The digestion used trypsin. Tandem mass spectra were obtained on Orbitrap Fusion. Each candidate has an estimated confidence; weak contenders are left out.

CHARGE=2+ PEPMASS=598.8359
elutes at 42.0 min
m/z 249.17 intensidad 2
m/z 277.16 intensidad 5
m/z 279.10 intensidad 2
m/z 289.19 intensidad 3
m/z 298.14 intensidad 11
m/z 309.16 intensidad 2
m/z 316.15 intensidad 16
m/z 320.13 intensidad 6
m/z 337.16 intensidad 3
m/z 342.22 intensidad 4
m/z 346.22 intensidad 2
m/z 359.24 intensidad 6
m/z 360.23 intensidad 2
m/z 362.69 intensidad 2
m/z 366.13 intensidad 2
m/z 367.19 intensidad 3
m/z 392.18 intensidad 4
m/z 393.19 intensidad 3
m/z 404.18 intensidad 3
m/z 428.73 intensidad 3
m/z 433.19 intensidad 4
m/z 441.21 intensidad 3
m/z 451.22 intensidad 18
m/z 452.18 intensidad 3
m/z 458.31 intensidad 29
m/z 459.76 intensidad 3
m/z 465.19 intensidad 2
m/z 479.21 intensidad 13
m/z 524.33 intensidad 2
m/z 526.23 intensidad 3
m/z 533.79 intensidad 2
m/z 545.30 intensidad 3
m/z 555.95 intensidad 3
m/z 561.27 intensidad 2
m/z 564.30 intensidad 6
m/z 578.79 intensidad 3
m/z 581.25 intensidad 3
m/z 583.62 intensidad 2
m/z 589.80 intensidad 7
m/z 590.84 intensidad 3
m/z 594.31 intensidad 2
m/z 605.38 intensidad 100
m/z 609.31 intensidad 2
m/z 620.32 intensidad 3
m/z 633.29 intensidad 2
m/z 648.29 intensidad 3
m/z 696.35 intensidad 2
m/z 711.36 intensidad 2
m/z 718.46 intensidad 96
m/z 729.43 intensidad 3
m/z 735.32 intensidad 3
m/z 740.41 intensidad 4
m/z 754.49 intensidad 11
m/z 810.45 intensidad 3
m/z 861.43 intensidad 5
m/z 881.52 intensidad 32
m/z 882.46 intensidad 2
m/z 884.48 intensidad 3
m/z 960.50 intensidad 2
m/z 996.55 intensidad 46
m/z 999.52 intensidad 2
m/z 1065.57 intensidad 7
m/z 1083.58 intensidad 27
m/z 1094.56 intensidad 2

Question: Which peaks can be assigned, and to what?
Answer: 277.16 int. YL | 298.14 b3-H2O | 316.15 b3 | 359.24 y3 | 360.23 int. LFV | 451.22 a4 | 458.31 y4 | 479.21 b4 | 605.38 y5 | 718.46 y6 | 881.52 y7 | 996.55 y8 | 1065.57 y9-H2O | 1083.58 y9

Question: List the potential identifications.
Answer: LSDYLFVLAR
Posterior probability: 0.99